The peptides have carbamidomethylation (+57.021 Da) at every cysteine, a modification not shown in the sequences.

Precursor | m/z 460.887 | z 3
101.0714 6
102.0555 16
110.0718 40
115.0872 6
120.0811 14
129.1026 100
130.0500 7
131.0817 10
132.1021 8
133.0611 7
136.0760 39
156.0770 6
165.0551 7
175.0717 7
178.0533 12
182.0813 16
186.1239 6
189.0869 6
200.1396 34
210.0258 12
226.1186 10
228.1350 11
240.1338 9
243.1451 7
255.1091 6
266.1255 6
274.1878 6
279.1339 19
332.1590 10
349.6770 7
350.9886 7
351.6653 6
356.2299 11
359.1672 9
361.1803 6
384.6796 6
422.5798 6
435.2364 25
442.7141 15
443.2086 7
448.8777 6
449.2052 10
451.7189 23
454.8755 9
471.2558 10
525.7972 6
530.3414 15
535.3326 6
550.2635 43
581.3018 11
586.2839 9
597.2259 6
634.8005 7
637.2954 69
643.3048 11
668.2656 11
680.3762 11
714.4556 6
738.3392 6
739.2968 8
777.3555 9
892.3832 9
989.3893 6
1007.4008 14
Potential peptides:
- KNIDDGTSDRPY [probable]
Modified residues: none
Theoretical neutral mass: 1379.6317 Da
Share of listed intensity explained: 36%
Bonds covered: 10 of 11
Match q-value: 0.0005
From protein: Large ribosomal subunit protein eL27 (RPL27, P61353)
Protein positions: 27-38
Organism: Homo sapiens
Stretches of unproven order: K1-N2
Peak assignments: 637.2954 -> y5 | 550.2635 -> y4 | 136.0760 -> imm Y | 435.2364 -> y3 | 279.1339 -> y2 | 182.0813 -> y1 | 1007.4008 -> y9-H2O | 356.2299 -> b3 | 643.3048 -> b6 | 226.1186 -> b2-NH3 | 471.2558 -> b4 | 892.3832 -> y8-H2O | 359.1672 -> int. SDR | 586.2839 -> b5 | 777.3555 -> y7-H2O | 243.1451 -> b2 | 738.3392 -> y6

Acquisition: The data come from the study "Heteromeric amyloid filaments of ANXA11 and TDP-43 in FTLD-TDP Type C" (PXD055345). Source organism: Homo sapiens. Conditions of this sample: material: prefrontal cortex, sarkosyl-insoluble filament extract; clinical group: FTLD-TDP type C; extract: sarkosyl-insoluble, chymotrypsin digest; fraction: 1. Proteolysis was carried out with chymotrypsin. Instrument: Q Exactive Plus; fragmentation: HCD.